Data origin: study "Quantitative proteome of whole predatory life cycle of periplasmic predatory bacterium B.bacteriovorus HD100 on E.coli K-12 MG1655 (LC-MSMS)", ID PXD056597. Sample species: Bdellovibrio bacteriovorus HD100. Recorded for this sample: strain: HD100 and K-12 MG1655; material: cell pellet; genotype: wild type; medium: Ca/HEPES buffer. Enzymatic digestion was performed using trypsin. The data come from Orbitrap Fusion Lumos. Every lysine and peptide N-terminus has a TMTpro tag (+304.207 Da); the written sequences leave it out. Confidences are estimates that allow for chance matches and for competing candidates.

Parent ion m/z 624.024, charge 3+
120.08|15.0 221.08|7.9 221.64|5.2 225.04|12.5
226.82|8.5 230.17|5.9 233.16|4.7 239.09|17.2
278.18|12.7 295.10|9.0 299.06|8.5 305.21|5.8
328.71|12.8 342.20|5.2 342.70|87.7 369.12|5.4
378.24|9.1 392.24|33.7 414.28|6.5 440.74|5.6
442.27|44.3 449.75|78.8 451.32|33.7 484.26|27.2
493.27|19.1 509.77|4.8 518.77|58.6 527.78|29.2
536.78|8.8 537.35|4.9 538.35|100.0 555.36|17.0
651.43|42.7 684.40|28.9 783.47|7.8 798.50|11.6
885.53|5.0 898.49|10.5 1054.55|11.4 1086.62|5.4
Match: HLEVDSSFLSK - 99%
Monoisotopic mass: 1869.0493 Da
Matched intensity: 79%
Bonds covered: 10 of 10
Protein match: HTH cro/C1-type domain-containing protein (Bd0687, Q6MQ01)
Order not fixed by the main ion series: none
Peak annotations: F immonium 120.08; b1^2+ 221.64; b2^2+ 278.18; tag ion 305.21; internal-LEV 342.20; b3^2+ 342.70; b4^2+ 392.24; a1 414.28; b5-18^2+ 440.74; b1 442.27; b5^2+ 449.75; y1 451.32; b6-18^2+ 484.26; b6^2+ 493.27; b7-18^2+ 527.78; b7^2+ 536.78; b2-18 537.35; y2 538.35; b2 555.36; y3 651.43; b3 684.40; b4 783.47; y4 798.50; y5 885.53; b5 898.49; b7-18 1054.55